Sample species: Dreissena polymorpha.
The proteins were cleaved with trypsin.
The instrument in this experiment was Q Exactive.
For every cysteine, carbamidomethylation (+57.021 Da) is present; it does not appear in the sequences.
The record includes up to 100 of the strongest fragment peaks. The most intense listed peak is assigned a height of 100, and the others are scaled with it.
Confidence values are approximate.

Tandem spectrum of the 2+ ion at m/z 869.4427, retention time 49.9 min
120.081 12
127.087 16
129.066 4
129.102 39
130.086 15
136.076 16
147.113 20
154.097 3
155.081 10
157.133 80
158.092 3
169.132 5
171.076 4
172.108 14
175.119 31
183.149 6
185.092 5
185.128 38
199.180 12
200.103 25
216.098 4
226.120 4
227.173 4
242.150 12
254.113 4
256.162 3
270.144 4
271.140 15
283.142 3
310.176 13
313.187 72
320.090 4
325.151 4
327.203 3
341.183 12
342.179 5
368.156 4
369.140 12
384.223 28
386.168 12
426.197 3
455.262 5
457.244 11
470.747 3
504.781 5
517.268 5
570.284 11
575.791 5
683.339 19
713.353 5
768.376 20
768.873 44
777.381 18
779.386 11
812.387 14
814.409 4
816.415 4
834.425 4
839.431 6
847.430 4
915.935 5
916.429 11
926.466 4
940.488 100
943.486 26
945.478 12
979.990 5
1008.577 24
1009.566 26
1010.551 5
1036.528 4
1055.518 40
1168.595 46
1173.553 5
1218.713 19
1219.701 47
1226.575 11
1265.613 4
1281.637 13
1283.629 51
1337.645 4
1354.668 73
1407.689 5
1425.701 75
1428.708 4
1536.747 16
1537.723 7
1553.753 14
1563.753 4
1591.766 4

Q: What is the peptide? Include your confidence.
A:
  AIQAADIDTRPEFYK [very high, 99%]

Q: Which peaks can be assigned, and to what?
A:
imm. F: 120.081
y(1)-H2O+: 129.102
y(1)-NH3+: 130.086
imm. Y: 136.076
y(1)+: 147.113
a(2)+: 157.133
QA-CO internal: 172.108
b(2)+: 185.128
QA internal: 200.103
IQ internal: 242.150
QAA internal: 271.140
y(2)+: 310.176
b(3)+: 313.187
b(4)+: 384.223
QAAD internal: 386.168
b(5)+: 455.262
y(3)+: 457.244
y(7)++: 470.747
b(6)+: 570.284
y(9)-H2O++: 575.791
y(5)+: 683.339
y(12)++: 713.353
y(13)-H2O++: 768.376
y(13)-NH3++: 768.873
y(13)++: 777.381
y(6)+: 839.431
y(7)+: 940.488
y(8)+: 1055.518
y(9)+: 1168.595
y(10)-H2O+: 1265.613
b(12)+: 1281.637
y(10)+: 1283.629
y(11)-NH3+: 1337.645
y(11)+: 1354.668
y(12)-H2O+: 1407.689
y(12)+: 1425.701
b(13)+: 1428.708
y(13)-NH3+: 1536.747
y(13)+: 1553.753
b(14)+: 1591.766

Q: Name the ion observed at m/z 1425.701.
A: That's y(12)+ at m/z 1425.701, in other words the last 12 residues (AADIDTRPEFYK), charge 1+.

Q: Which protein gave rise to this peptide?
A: Actin-related protein 2 (DPMN_071390, A0A9D3Z2V3), residues 285 to 299.